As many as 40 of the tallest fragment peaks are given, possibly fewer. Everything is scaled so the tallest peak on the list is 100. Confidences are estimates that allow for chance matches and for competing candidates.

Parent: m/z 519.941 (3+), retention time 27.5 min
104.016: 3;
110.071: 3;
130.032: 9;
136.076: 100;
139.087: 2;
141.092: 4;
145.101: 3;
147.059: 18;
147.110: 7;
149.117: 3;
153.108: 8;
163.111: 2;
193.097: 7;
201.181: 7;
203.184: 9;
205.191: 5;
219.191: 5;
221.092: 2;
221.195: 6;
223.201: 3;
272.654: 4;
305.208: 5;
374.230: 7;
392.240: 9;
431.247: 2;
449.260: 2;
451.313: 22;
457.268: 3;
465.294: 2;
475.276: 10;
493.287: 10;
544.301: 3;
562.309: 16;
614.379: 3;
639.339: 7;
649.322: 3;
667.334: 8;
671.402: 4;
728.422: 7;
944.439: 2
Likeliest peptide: (+304.21)-STC(+71.04)YGGYK(+304.21) (prob. 90%)
Intensity explained: 60% | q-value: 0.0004
Assignments: 136.08: immonium Y | 193.10: internal-YG-CO | 221.09: internal-YG | 305.21: whole tag | 392.24: b_1 | 451.31: y_1 | 465.29: a_2 | 475.28: b_2-H2O | 493.29: b_2 | 614.38: y_2 | 639.34: a_3 | 649.32: b_3-H2O | 667.33: b_3 | 671.40: y_3 | 728.42: y_4 | 944.44: b_6

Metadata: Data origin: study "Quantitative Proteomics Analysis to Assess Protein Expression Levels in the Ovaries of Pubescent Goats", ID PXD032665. Sample organism: Capra hircus. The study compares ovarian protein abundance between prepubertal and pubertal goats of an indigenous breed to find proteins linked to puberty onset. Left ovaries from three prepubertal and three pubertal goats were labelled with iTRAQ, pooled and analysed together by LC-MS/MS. Sample details: strain: Anhui white goat; material: ovary; itraq mix: prepubertal and pubertal ovaries. Cleavage enzyme: trypsin. The spectra were recorded on Q Exactive HF.